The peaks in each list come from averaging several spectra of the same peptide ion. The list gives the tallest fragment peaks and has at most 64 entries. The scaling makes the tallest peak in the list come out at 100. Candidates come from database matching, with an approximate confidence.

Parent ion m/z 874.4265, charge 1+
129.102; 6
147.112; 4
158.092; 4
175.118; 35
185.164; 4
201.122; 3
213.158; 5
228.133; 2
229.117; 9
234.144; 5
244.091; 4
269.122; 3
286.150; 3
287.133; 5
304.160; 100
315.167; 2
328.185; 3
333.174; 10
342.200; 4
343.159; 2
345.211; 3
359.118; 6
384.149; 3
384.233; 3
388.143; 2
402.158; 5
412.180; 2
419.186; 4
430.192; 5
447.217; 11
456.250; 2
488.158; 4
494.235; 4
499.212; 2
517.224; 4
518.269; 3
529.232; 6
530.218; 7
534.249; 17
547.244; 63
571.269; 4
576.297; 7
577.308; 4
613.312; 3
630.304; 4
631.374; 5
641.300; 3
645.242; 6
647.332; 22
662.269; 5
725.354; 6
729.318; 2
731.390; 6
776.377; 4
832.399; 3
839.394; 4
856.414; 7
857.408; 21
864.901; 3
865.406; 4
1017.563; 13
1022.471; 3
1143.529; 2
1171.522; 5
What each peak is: y1 +R at 175.118; y2 +E at 304.160; y3 +D at 419.186; y4 +Q at 547.244; y5 +D at 662.269; b2 +LV at 213.158; b3 +D at 328.185; b5 +QD at 571.269; y2-18 at 286.150; y4-18 at 529.232; y4-17 at 530.218; y5-17 at 645.242; a2 at 185.164; prec-18 at 856.414; int(DQ) at 244.091; int(VDQ) at 343.159; int(DQD) at 359.118; int(DQDE) at 488.158
Sequence: LVDQDER
Estimated confidence: confident
Mods: none
Formula: C35H59N11O15
Calculated monoisotopic mass: 873.4192 Da
Backbone bonds with an ion: 5 of 6
Protein: Complement factor I (Cfi, Q61129)
Residues: 134-140
Organism: Mus musculus
Residues the ladder does not order: L1-V2

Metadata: Sample species: Mus musculus. Acquired with HCD fragmentation.